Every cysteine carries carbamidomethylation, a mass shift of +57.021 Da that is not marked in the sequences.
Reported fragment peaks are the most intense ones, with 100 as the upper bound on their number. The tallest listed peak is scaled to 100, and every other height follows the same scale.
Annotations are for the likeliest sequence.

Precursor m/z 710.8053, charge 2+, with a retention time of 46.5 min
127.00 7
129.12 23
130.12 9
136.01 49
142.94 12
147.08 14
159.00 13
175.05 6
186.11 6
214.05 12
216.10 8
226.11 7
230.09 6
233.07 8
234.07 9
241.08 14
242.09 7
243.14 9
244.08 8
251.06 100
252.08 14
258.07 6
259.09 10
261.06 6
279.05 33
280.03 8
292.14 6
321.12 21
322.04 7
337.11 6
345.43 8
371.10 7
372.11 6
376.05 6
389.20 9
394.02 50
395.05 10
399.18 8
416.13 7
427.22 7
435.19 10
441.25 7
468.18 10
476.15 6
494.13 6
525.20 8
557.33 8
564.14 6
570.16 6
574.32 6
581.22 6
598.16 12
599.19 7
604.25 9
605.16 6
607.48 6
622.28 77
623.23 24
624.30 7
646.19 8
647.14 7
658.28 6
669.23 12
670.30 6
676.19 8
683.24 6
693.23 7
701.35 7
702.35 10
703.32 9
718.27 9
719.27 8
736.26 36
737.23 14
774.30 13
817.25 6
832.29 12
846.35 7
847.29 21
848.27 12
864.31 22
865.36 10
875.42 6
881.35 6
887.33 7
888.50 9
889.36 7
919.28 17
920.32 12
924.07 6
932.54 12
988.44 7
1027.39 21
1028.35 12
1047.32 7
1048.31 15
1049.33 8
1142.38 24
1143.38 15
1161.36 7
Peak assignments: y1+ (147.08), y2+ (234.07), y3+ (321.12), y4+ (468.18), y5+ (525.20), y6+ (622.28), y7+ (736.26), y8+ (864.31), y9+ (1027.39), y10+ (1142.38), b2+ (279.05), b3+ (394.02), y6-H2O+ (604.25), y7-H2O+ (718.27), y8-H2O+ (846.35), y8-NH3+ (847.29), b2-H2O+ (261.06), b3-H2O+ (376.05), a2+ (251.06), immonium Y (136.01), b3+ iso1 (395.05), y6+ iso1 (623.23), y7+ iso1 (737.23), y8-NH3+ iso1 (848.27), y8+ iso1 (865.36), y9+ iso1 (1028.35), y10+ iso1 (1143.38)
Top candidate: DYDYQNPGFSSK
Certainty: 0.99
Runners-up: none in contention
PTMs: none; Molecular formula: C63H85N15O23; Calculated mass: 1419.5943 Da; Precursor mass error: +1.2 ppm; From protein: ShKT domain-containing protein (A0A913Y9P9); Position in protein: 167-178; Order not shown by the fragments: D1-Y2

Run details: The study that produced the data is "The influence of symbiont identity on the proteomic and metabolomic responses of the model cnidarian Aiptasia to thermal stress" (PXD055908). Sampled organism(s): Exaiptasia diaphana. Experimental condition: material: host tissue fraction (symbionts removed). The proteins had been digested by trypsin. Measured on Orbitrap Fusion Lumos (HCD). Fragment tolerance: 0.5 m/z.